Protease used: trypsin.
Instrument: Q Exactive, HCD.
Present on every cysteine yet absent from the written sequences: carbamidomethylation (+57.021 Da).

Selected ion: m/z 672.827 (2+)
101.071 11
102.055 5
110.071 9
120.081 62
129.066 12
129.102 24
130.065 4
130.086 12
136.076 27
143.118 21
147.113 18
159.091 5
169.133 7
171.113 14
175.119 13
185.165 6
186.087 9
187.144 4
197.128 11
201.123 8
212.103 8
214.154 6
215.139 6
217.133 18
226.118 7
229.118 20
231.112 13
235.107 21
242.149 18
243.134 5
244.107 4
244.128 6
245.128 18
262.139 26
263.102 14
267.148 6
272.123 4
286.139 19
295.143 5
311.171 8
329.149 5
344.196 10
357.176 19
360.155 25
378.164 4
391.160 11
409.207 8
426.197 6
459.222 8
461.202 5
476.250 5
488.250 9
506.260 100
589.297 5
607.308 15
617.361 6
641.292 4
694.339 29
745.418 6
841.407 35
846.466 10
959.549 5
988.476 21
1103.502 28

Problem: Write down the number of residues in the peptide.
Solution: Peptide length = 12 residues.

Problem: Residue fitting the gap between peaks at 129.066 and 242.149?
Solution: Subtraction gives 113.083, which matches the residue mass of leucine or isoleucine (L/I) (113.084).

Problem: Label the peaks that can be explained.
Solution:
147.113 y1
262.139 y2
409.207 y3
506.260 y4
607.308 y5
694.339 y6
841.407 y7
988.476 y8
1103.502 y9
129.066 b2
242.149 b3
357.176 b4
129.102 y1-H2O
130.086 y1-NH3
244.128 y2-H2O
488.250 y4-H2O
589.297 y5-H2O
101.071 a2
214.154 a3
143.118 GI-CO internal
171.113 GI internal
201.123 ID-CO internal
217.133 PF-CO internal
229.118 ID internal
235.107 FS internal
245.128 PF internal
263.102 DF internal
267.148 FF-CO internal
286.139 GID internal
295.143 FF internal
360.155 PFD internal
461.202 TPFD internal
120.081 imm(F)

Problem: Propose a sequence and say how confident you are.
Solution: AGIDFFSTPFDK
Conf.: 0.99